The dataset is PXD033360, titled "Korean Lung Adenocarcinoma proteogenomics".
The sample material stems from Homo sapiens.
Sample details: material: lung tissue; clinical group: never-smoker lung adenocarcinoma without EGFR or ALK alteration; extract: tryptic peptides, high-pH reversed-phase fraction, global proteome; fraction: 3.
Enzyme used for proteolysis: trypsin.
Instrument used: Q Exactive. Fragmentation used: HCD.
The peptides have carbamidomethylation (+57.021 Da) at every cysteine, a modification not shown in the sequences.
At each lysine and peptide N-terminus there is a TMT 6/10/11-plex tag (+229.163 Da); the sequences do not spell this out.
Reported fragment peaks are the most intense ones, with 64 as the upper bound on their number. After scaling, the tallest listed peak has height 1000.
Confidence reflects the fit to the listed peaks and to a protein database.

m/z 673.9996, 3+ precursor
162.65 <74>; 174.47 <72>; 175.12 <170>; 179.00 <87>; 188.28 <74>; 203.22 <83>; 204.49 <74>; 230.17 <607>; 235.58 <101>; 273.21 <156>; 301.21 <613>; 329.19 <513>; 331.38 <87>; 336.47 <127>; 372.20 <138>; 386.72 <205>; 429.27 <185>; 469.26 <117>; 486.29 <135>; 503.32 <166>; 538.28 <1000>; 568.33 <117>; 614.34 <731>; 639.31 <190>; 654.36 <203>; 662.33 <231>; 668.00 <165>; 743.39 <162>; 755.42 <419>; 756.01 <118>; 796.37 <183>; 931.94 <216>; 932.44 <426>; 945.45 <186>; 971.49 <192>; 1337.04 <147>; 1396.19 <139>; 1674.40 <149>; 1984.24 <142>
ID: AQGQESDSSETSVRGPR (prob. 0.99)
Mods: only the fixed ones | Molecular formula: C77[13C]4H135N26[15N]O33 | Mass error: -2.5 ppm | Share of listed intensity explained: 69% | Bonds covered: 9 of 16 | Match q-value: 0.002 | Protein match: Histone-lysine N-methyltransferase 2A (KMT2A, Q03164) | Organism: Homo sapiens
Peak identities:
162.65 <74> (unknown); 174.47 <72> (unknown); 175.12 <170> (y1); 179.00 <87> (unknown); 188.28 <74> (unknown); 203.22 <83> (unknown); 204.49 <74> (unknown); 230.17 <607> (tag ion); 235.58 <101> (unknown); 273.21 <156> (a1); 301.21 <613> (b1); 329.19 <513> (y3); 331.38 <87> (unknown); 336.47 <127> (unknown); 372.20 <138> (unknown); 386.72 <205> (y7^2); 429.27 <185> (b2); 469.26 <117> (b3-17); 486.29 <135> (b3); 503.32 <166> (unknown); 538.28 <1000> (y10^2); 568.33 <117> (unknown); 614.34 <731> (b4); 639.31 <190> (y12^2); 654.36 <203> (y6-17); 662.33 <231> (unknown); 668.00 <165> (precursor-18^3); 743.39 <162> (b5); 755.42 <419> (y7-17); 756.01 <118> (unknown); 796.37 <183> (y15^2); 931.94 <216> (unknown); 932.44 <426> (unknown); 945.45 <186> (b7); 971.49 <192> (y9-17); 1337.04 <147> (unknown); 1396.19 <139> (unknown); 1674.40 <149> (unknown); 1984.24 <142> (unknown)